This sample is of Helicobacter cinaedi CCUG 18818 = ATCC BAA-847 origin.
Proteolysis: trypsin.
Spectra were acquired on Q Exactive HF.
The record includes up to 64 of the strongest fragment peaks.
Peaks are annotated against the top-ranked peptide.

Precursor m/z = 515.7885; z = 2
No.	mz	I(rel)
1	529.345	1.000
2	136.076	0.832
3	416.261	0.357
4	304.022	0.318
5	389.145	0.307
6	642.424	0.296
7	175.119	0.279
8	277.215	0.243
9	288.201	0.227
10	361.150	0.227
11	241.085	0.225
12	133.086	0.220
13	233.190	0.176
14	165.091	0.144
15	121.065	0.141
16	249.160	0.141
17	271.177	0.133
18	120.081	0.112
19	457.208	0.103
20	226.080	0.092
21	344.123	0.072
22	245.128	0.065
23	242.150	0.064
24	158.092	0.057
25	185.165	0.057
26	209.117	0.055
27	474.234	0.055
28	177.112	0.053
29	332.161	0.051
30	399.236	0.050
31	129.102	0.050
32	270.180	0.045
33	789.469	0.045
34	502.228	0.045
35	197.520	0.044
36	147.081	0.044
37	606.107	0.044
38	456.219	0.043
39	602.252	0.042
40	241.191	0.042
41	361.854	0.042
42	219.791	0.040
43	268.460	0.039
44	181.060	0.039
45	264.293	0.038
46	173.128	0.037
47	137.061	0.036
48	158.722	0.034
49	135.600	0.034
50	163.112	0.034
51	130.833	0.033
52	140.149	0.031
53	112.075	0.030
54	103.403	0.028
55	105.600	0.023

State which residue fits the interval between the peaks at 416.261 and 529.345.
The separation is 113.084, consistent with leucine or isoleucine (L/I) at residue mass 113.084.

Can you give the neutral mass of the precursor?
1029.562 Da, where the mass equals 2 times (m/z − 1.00728).

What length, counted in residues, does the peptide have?
Residues: 8.

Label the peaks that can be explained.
{"529.345": "y4", "136.076": "imm Y", "416.261": "y3", "389.145": "b3", "642.424": "y5", "175.119": "y1", "288.201": "y2", "361.150": "a3", "271.177": "y2-NH3", "226.080": "b2", "242.150": "internal-LQ", "158.092": "y1-NH3", "474.234": "a4", "399.236": "y3-NH3", "502.228": "b4"}

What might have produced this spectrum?
1. (-17.03)-QNYILQIR (firm)

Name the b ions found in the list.
b2, b3 and b4.